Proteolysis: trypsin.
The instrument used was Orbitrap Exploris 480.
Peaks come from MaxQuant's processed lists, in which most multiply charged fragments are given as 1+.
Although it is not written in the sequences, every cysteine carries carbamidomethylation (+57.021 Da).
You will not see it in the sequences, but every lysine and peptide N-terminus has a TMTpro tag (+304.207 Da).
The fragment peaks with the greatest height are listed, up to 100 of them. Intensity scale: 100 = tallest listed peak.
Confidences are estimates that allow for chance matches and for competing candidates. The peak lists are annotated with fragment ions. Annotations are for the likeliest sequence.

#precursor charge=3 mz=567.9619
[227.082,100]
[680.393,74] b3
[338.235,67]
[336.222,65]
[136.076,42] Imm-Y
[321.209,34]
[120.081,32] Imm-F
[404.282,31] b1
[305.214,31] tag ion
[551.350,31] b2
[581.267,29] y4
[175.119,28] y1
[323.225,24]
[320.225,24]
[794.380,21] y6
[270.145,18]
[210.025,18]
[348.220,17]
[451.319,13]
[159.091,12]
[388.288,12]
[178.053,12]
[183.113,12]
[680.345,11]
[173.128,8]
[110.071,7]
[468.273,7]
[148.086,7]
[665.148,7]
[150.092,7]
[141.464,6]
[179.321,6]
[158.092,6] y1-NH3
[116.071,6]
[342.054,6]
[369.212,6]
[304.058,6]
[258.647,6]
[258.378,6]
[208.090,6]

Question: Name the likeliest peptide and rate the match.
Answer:
* VFEVENVNYER, 99%

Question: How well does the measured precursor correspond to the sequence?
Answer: The m/z should be 567.9638 in theory, so the error is -3.3 ppm.

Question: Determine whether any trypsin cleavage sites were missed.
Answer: It has none.

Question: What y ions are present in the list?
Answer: y1, y4 and y6.